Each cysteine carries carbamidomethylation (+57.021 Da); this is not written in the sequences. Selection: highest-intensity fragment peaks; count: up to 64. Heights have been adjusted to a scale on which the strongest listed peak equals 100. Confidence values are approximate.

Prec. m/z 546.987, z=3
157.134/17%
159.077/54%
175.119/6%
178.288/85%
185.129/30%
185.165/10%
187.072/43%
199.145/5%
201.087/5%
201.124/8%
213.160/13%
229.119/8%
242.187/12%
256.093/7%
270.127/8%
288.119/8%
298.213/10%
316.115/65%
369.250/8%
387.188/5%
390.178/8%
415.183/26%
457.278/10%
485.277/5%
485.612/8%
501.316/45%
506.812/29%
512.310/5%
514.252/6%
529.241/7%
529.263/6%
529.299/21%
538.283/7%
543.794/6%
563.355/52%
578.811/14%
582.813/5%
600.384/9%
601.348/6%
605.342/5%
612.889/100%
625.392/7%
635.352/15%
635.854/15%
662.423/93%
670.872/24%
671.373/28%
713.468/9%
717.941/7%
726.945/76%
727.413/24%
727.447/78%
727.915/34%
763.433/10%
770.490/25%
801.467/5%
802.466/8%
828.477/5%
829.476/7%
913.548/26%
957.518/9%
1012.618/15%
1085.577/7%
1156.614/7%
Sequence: DAEVVLVE[+14.0157]GLVPTRK
Reliability: 90%
Next best: none in contention
PTMs: methylation on E8
Molecular formula: C73H127N19O23
Calculated monoisotopic mass: 1637.9352 Da
Cleavages seen: 10 of 14
Neutral mass: 1637.939 Da
Matched peaks:
* 159.077 = a2
* 185.165 = int VL-CO
* 187.072 = b2
* 199.145 = int VV
* 201.087 = int AE
* 201.124 = int EV-CO
* 213.160 = int VL
* 229.119 = int EV
* 288.119 = a3
* 316.115 = b3
* 387.188 = a4
* 415.183 = b4
* 457.278 = y8++
* 501.316 = y4
* 506.812 = y9++
* 514.252 = b5
* 563.355 = y10++
* 600.384 = y5
* 612.889 = y11++
* 662.423 = y12++
* 713.468 = y6
* 717.941 = y13-H2O++
* 726.945 = y13++
* 727.447 = y13++ M+1
* 770.490 = y7
* 913.548 = y8
* 1012.618 = y9

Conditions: Biological source: Escherichia coli. The study examines how the 30S ribosomal subunit is recruited to mRNAs by ribosomal protein bS1 and RNA polymerase, combining cryo-EM, single-molecule fluorescence and whole-cell cross-linking mass spectrometry. These runs are peptide size-exclusion fractions of one cross-linked E. coli sample enriched by RNA polymerase (RpoB) pull-down, each injected once or twice. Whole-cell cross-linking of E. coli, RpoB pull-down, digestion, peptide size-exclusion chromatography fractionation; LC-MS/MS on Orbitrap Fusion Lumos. The sample: fraction: peptide SEC fraction 9. The peptides come from proteins digested with trypsin. Mass spectrometer: Orbitrap Fusion Lumos. Fragmentation method: HCD.